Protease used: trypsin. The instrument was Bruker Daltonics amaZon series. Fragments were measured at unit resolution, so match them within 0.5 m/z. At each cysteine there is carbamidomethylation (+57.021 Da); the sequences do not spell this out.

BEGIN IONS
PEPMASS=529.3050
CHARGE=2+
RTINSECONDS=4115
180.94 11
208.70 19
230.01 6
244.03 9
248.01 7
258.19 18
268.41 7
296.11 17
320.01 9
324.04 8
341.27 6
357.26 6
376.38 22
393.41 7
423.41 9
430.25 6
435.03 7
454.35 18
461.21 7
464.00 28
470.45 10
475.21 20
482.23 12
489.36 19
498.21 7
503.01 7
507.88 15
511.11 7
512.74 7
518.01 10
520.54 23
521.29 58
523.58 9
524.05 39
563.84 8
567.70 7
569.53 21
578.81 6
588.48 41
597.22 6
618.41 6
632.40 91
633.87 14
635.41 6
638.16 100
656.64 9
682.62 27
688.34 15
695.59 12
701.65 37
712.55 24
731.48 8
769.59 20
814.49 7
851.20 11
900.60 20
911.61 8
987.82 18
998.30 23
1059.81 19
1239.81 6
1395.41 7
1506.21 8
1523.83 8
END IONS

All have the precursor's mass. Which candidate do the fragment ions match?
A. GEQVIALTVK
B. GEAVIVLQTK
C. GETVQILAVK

B. b and y ions that find a matching peak: 1 for A, 11 for B and 2 for C.

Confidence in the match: 99%
What each peak is: 376.38 = y3 +QTK | 489.36 = y4 +L | 588.48 = y5 +V | 701.65 = y6 +I | 258.19 = b3 +GEA | 357.26 = b4 +V | 470.45 = b5 +I | 569.53 = b6 +V | 682.62 = b7 +L | 911.61 = b9 +QT | 520.54 = precursor-H2O++ | 521.29 = precursor-NH3++